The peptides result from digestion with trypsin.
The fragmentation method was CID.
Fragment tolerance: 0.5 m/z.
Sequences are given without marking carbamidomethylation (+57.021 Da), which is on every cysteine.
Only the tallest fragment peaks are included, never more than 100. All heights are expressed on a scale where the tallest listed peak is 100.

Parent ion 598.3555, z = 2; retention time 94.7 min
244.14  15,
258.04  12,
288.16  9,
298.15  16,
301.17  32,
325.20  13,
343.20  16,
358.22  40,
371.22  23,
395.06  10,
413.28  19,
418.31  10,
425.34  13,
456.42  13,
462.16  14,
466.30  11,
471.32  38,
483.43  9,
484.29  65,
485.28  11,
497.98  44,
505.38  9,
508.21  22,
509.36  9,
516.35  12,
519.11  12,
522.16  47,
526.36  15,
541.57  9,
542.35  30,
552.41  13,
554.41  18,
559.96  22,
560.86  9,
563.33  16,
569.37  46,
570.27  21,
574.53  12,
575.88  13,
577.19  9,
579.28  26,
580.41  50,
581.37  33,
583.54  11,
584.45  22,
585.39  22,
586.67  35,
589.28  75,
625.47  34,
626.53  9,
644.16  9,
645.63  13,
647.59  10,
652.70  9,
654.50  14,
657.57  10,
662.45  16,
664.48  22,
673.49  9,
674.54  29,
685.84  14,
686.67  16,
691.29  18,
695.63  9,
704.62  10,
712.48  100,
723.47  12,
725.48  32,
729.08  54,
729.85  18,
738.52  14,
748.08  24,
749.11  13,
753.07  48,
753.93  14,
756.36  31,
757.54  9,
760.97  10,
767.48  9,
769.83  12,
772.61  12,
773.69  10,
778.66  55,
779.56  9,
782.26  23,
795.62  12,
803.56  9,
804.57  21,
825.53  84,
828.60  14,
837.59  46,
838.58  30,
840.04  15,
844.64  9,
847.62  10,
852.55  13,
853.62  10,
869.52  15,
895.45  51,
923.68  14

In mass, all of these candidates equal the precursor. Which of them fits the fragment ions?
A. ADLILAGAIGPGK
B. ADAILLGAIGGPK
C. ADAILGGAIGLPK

Select B (ADAILLGAIGGPK).

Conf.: 99%
Assignments: 244.14: y2, 301.17: y3, 358.22: y4, 471.32: y5, 542.35: y6, 712.48: y8, 825.53: y9, 258.04: b3, 371.22: b4, 484.29: b5, 725.48: b8, 895.45: b10, 466.30: b5-H2O, 343.20: a4, 589.28: precursor-H2O++, 485.28: b5 13C